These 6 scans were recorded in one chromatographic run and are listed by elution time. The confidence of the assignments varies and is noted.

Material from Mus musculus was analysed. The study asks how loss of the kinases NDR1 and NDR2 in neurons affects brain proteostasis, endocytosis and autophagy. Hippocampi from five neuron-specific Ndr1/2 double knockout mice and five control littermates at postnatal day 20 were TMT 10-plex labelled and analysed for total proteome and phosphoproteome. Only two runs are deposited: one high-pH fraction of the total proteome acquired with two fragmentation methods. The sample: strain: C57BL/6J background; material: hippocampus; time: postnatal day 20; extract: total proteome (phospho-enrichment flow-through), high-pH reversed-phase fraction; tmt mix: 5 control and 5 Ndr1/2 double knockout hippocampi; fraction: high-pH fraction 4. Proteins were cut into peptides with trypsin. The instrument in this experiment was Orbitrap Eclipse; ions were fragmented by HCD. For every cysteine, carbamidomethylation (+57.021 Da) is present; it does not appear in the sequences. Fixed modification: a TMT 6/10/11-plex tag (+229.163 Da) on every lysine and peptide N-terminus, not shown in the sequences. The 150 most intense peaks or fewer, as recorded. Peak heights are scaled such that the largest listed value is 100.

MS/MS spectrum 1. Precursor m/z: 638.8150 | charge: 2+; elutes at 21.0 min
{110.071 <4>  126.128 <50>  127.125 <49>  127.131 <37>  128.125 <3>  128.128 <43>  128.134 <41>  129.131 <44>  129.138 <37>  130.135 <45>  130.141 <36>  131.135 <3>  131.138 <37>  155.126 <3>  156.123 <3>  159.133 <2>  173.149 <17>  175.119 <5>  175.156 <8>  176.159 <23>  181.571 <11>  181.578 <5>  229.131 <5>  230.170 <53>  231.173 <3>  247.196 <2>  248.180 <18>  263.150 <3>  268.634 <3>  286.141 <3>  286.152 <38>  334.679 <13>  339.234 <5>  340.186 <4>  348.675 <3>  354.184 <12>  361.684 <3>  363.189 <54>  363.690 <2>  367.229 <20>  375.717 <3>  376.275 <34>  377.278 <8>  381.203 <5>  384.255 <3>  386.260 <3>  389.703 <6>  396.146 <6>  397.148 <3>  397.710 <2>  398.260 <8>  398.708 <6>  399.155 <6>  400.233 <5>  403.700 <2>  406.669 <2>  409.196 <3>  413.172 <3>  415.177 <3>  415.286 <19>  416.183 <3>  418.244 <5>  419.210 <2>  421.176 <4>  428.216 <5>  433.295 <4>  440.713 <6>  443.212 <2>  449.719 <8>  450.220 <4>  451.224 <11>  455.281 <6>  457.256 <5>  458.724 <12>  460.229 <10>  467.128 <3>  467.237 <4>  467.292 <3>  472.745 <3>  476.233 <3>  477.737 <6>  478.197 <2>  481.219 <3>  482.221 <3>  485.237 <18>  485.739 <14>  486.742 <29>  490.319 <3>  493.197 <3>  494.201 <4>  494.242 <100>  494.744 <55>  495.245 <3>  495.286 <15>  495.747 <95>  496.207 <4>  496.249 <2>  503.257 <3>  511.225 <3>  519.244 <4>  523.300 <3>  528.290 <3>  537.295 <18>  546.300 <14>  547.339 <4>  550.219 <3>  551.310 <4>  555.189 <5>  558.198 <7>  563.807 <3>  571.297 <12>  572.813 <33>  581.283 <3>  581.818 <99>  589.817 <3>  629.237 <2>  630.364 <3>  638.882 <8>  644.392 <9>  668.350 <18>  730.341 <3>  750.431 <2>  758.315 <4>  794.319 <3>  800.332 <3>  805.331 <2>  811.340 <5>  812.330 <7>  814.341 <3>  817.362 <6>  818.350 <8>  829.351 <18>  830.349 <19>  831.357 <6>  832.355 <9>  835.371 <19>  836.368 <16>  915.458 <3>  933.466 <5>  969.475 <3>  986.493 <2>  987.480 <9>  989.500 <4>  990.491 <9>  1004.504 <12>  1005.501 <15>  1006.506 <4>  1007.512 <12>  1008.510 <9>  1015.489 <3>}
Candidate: not identified

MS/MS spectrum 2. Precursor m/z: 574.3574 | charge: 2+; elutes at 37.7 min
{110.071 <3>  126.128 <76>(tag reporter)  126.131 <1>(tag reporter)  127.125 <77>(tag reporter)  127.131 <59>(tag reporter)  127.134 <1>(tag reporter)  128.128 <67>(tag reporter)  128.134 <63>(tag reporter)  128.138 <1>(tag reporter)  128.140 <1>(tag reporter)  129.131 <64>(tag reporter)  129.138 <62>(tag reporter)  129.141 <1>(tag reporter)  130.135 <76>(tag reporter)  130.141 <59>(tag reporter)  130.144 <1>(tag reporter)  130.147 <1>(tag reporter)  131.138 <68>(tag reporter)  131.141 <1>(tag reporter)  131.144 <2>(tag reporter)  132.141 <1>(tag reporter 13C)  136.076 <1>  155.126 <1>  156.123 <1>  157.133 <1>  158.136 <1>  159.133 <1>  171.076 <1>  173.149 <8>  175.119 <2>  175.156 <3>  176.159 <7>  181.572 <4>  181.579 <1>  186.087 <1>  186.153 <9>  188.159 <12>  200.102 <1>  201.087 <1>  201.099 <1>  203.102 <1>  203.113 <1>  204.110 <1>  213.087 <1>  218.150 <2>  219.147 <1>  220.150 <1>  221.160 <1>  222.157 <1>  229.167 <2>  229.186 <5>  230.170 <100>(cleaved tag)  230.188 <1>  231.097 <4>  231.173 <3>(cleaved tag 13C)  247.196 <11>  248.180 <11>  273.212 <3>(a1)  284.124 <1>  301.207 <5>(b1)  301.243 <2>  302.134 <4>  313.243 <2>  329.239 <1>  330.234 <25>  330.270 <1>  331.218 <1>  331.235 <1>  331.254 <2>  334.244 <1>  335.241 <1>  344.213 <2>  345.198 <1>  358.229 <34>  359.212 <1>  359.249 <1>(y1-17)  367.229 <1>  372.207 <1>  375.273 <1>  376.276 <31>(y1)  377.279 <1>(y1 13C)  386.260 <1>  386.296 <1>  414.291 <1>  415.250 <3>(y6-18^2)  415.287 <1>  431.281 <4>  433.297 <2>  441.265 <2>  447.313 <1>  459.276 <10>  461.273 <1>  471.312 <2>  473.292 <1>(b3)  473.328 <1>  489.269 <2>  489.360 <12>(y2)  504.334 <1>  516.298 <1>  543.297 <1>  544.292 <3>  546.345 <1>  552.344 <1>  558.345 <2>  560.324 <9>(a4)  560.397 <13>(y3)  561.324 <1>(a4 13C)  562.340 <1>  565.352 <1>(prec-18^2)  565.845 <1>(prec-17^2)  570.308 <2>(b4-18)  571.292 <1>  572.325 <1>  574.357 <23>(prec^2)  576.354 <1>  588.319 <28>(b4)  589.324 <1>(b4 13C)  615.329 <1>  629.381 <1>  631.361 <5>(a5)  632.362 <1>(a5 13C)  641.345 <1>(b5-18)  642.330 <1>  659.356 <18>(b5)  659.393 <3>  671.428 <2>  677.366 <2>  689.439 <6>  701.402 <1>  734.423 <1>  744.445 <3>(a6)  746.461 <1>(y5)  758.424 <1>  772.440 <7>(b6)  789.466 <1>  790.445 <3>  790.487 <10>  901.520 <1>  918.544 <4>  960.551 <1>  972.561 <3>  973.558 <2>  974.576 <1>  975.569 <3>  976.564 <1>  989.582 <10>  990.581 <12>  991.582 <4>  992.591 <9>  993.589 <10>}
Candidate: ATADAIK, probability 35% or ATADALK, probability 35% or ASAAELK, probability 10% or other, probability 20%

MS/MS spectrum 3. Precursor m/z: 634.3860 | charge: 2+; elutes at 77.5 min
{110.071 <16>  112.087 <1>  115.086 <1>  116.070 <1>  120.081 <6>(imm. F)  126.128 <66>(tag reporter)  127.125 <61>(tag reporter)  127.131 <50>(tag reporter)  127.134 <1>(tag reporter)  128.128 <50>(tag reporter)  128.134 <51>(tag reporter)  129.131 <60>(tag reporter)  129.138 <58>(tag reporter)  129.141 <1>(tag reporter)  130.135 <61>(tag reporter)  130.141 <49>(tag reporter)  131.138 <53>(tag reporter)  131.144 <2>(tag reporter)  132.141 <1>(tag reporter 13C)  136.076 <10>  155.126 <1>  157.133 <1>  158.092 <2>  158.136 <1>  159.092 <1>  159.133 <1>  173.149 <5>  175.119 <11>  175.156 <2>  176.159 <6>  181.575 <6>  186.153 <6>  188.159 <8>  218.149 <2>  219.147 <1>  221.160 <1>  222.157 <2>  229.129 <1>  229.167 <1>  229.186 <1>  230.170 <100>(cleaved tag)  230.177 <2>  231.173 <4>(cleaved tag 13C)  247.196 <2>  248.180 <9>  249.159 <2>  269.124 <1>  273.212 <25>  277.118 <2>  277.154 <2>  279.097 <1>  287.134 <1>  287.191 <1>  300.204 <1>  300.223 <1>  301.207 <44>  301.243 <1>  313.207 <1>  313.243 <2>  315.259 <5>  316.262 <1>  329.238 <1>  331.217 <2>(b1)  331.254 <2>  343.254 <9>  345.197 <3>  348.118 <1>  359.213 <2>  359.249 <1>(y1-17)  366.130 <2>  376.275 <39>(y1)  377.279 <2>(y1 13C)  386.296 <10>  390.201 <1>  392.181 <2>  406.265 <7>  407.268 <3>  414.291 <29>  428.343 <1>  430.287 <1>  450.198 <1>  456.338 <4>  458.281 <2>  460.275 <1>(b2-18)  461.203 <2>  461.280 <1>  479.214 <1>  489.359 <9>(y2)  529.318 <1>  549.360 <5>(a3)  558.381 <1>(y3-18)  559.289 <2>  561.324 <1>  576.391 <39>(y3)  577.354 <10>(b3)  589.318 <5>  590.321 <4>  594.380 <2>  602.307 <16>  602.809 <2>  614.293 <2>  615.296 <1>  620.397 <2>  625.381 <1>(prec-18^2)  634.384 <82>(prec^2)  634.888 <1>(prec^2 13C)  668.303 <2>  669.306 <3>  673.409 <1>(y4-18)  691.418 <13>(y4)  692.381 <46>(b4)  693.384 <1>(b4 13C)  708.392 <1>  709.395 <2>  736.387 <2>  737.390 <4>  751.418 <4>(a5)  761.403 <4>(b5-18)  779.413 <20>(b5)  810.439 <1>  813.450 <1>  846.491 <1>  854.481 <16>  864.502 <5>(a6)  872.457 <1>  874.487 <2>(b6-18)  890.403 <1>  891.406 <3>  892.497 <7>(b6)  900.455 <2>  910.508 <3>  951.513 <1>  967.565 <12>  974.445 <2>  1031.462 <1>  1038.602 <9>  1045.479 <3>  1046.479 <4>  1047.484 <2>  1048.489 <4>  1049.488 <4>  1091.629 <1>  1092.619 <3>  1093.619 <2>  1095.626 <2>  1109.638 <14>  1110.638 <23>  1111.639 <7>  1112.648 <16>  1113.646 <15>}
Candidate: TFVDSLK, probability 30% or IYADSLK, probability 20% or other, probability 50%

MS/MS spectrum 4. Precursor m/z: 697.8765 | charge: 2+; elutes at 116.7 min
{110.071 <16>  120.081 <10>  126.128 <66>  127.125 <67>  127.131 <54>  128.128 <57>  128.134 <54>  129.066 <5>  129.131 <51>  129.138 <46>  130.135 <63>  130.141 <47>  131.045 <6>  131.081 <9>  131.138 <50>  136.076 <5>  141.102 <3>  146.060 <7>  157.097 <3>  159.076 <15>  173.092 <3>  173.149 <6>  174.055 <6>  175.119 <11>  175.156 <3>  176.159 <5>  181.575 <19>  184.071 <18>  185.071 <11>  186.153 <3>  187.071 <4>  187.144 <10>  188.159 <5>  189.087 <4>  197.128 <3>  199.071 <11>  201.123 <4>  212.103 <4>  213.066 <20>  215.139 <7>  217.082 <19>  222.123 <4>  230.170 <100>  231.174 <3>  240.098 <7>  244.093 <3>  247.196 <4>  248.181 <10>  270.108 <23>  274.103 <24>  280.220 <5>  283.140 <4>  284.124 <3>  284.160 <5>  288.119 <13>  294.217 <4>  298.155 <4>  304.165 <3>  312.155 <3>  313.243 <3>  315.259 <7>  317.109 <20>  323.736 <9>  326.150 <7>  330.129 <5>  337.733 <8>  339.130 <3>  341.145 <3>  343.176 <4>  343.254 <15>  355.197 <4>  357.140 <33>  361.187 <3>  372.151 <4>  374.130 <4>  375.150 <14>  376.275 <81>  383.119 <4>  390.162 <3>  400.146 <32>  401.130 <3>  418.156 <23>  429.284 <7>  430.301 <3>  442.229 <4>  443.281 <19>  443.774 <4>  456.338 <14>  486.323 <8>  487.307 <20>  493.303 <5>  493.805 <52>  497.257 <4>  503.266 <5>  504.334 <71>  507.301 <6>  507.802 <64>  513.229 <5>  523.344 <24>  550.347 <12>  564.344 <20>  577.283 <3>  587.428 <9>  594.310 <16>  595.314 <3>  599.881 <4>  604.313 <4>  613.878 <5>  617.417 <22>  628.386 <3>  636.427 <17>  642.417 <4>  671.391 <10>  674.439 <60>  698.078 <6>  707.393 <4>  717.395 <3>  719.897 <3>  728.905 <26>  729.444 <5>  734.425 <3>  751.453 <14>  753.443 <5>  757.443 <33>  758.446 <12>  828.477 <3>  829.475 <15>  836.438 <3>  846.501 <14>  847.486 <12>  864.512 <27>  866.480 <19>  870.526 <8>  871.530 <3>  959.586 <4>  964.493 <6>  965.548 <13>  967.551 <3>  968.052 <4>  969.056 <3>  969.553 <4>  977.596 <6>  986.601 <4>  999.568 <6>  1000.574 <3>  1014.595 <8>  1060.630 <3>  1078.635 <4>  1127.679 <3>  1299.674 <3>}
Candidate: no peptide assigned
Some peaks fit a peptide that may have been co-isolated: KSPNELVDDLFK/3 at m/z 698.08, with y1 (376.28) | y2 (523.34) | y3 (636.43) | y4 (751.45) | y5 (866.48) | y6 (965.55) | b5 (1014.60) | y7 (1078.64) | b6 (1127.68)

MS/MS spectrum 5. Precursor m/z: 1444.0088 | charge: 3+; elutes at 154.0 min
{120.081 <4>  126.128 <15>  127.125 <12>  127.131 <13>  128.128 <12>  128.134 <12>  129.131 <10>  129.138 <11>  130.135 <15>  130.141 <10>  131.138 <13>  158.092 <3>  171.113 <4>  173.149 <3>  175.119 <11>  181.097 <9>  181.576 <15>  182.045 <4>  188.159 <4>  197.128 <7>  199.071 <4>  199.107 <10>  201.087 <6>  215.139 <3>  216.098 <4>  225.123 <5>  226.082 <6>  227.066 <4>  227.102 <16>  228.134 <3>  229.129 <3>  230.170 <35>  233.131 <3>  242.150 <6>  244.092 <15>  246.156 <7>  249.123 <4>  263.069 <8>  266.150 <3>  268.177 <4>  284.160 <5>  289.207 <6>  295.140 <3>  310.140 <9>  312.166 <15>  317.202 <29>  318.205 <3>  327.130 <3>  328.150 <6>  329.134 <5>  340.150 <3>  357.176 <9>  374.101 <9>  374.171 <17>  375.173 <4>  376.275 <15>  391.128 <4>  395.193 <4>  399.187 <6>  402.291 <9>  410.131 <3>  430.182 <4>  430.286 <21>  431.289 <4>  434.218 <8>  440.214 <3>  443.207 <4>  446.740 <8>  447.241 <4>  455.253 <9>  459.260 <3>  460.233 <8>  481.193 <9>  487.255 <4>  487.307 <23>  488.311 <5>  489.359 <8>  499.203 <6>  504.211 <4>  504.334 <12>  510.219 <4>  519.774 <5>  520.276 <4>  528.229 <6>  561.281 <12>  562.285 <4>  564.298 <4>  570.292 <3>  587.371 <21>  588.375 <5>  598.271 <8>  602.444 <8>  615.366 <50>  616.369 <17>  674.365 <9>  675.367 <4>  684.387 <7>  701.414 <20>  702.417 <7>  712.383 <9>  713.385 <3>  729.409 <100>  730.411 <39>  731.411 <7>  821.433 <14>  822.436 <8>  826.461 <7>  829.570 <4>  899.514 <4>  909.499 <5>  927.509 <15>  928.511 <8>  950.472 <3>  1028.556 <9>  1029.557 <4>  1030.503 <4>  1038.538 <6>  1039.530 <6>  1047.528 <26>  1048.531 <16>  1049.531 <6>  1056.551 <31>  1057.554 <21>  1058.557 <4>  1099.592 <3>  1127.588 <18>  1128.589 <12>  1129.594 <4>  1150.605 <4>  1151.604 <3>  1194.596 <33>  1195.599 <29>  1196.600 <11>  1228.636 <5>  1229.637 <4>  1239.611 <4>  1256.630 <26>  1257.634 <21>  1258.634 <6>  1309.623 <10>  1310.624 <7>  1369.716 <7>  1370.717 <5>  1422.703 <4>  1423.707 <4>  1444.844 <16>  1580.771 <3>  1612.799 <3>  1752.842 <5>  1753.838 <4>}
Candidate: no confident match
Some peaks fit a peptide that may have been co-isolated: SLGQNPTEAELQDM(ox)INEVDADGNGTIDFPEFLTM(ox)MAR/3 at m/z 1444.34, with y1 (175.12) | y2 (246.16) | b2 (430.29) | b3 (487.31) | b4 (615.37) | b5 (729.41) | b6 (826.46) | b7 (927.51) | b8 (1056.55) | b9 (1127.59) | b10 (1256.63) | b11 (1369.72) | b13 (1612.80)

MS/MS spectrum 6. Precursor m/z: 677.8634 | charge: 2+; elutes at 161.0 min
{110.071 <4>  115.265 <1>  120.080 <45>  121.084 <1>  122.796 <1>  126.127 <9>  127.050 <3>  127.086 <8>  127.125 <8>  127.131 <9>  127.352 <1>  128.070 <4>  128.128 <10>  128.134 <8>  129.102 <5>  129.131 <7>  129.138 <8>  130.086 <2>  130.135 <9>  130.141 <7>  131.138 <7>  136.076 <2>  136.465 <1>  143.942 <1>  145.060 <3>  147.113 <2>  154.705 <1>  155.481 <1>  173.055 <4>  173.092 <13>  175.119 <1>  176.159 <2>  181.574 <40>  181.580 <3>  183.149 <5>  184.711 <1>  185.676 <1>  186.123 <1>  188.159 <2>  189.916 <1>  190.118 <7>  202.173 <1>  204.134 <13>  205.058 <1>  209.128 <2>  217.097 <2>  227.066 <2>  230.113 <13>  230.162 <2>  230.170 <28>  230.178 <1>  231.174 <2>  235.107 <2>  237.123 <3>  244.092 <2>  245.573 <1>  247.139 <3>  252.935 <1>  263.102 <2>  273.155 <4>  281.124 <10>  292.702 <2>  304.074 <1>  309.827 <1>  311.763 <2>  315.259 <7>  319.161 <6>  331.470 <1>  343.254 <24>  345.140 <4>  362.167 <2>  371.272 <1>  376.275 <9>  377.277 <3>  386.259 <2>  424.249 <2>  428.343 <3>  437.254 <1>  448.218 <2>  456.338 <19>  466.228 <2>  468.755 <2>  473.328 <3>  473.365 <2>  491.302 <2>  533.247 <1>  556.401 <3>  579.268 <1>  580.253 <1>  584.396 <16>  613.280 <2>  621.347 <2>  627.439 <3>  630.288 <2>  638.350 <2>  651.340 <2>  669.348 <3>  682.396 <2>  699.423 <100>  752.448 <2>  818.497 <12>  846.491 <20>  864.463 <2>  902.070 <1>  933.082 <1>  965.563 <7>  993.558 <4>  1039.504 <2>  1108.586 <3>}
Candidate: unknown